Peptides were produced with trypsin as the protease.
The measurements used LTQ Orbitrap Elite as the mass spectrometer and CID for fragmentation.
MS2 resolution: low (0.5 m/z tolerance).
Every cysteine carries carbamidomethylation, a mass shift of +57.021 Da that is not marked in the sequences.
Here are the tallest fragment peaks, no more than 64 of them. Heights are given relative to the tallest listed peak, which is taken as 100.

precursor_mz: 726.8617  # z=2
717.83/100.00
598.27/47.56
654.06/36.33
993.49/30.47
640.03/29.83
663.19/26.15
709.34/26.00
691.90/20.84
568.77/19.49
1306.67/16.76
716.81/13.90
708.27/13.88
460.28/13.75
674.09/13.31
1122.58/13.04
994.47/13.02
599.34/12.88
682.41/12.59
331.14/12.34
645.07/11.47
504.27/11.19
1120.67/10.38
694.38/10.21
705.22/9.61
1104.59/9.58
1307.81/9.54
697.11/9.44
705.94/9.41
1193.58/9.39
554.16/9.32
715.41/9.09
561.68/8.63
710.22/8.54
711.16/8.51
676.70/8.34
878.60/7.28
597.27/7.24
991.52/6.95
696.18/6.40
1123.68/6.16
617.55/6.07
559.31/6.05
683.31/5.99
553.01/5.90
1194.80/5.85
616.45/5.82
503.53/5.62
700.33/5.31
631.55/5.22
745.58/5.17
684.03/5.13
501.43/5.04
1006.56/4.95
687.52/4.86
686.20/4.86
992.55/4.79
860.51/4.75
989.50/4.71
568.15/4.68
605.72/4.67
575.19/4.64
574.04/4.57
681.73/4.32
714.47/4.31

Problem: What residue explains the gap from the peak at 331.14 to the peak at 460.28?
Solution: The gap comes to 129.14. The residue that fits is glutamate (E), residue mass 129.04.

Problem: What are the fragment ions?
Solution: 331.14 -> y3, 460.28 -> y4, 559.31 -> y9-H2O^2+, 597.27 -> b10^2+, 654.06 -> b11^2+, 682.41 -> y11-H2O^2+, 714.47 -> b6-NH3, 717.83 -> precursor-H2O^2+, 989.50 -> y8-NH3, 993.49 -> b8, 994.47 -> b8 iso1, 1006.56 -> y8, 1104.59 -> b9-H2O, 1122.58 -> b9, 1123.68 -> b9 iso1, 1193.58 -> b10, 1306.67 -> b11, 1307.81 -> b11 iso1

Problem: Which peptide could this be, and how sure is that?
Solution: AMDEKRFDEAIK, near certain

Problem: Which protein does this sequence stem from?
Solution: ATP-dependent 6-phosphofructokinase, muscle type (Pfkm, P47857), residues 361 to 372.

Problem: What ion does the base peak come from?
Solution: At m/z 717.83: precursor-H2O^2+, corresponding to the whole peptide after loss of water.

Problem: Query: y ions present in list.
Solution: y3, y4 and y8.